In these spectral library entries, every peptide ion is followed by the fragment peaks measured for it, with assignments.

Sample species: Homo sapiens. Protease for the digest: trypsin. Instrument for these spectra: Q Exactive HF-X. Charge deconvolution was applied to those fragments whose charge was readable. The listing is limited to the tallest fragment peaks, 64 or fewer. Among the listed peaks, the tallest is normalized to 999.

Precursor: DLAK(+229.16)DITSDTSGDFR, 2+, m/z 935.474
112.087 23 immonium R-NH3
120.081 54 immonium F
158.093 41 y1-NH3
158.136 13
173.150 17
175.119 140 y1
176.160 22
188.160 11
190.098 32
201.124 44 a2
229.119 31 b2
230.170 197 intact tag
284.101 15
301.130 24
304.114 12 int TSD
305.161 73 y2-NH3
322.188 999 y2
332.172 13
367.229 56
376.276 10
420.187 14 y3-NH3
477.209 15 y4-NH3
480.313 42
544.330 12 int AK(+229.16)D
551.350 39
581.268 15 y5
608.372 111
629.419 18 a4
638.289 14
657.414 92 b4
664.305 11 y6-H2O
679.446 64
682.316 242 y6
707.441 117
772.441 227 b5
797.345 16 y7
857.530 16 a6
884.375 24 y8
885.526 61 b6
926.469 43 p-H2O^2+
985.423 41 y9
986.575 38 b7
1073.604 29 b8
1098.507 117 y10
1188.631 127 b9
1213.535 47 y11
1433.732 35 b12
1531.733 11 b13-NH3
1548.759 160 b13
1570.792 48 y12
1596.786 18
1640.780 16
1641.830 48 y13
1694.792 48
1697.794 16
1711.812 223
1715.819 52
1754.914 182 y14
1808.916 12
1825.912 30
1852.917 42
1869.940 742 p
Reliability: confident

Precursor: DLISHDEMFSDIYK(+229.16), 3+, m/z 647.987
101.071 19
102.055 31 immonium E
103.054 27
104.053 64 immonium M
110.071 171 immonium H
120.081 612 immonium F
124.087 24
136.076 243 immonium Y
158.092 21
159.092 71
175.119 109
176.160 30
183.113 21
188.160 19
197.103 23 int SH-CO
201.123 285 a2
203.066 28 int SD
225.098 81 int SH
229.118 95 b2
230.170 312 intact tag
248.181 40
249.160 20
253.093 85 int HD
301.208 20
322.115 21 int SHD-H2O
332.124 31
340.125 111 int SHD
360.198 36
364.125 20 int HDE-H2O
376.276 646 y1
381.210 24
382.135 55 int HDE
453.209 28 int ISHD
469.167 103 int SHDE
513.176 26 int HDEM
519.266 22
539.339 999 y2
548.282 26 b5-H2O
566.293 41 b5
582.251 37
600.208 45
651.319 34
652.424 115 y3
681.320 119 b6
713.291 23
738.388 23
747.277 21
767.451 51 y4
782.367 41 a7
792.348 22 b7-H2O
810.363 273 b7
819.409 19
854.483 43 y5
862.303 29
913.408 26 a8
941.403 142 b8
949.334 32
1088.470 22 b9
1089.670 47
1240.744 54
1290.528 51 b11
1297.766 68
1943.016 29
2434.368 23
Reliability: confident

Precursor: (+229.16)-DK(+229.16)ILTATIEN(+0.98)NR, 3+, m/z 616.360
104.053 44
110.071 217
112.087 54 immonium R-NH3
120.081 56
136.076 37
158.092 83 y1-NH3
175.119 337 y1
176.159 37
187.144 33
201.098 51
230.170 431 intact tag
244.140 65
248.181 59
272.135 185 y2-NH3
289.162 483 y2
290.146 66
343.253 34
345.197 92 b1
376.276 129
387.163 61 y3-NH3
404.189 132 y3
487.271 38
504.335 57
517.320 74
533.232 32 y4
579.865 44
600.358 55
605.382 111
610.694 53
674.459 76 a2
702.455 138 b2
724.432 46
731.397 42
732.398 59
747.363 39 y6
787.544 214 a3
815.539 166 b3
818.401 49 y7
862.436 105
900.628 102 a4
919.448 91 y8
928.624 194 b4
999.659 34
1001.677 38 a5
1011.662 42 b5-H2O
1029.672 190 b5
1032.533 67 y9
1073.645 47
1075.639 43
1100.709 239 b6
1173.763 128 a7
1183.746 202 b7-H2O
1201.760 338 b7
1296.833 54 b8-H2O
1314.835 67 b8
1443.886 113 b9
1502.876 77 y11
1558.913 105 b10
1618.901 35
1672.925 90
1689.940 367
1692.945 293
1804.047 49
1848.066 999
Reliability: confident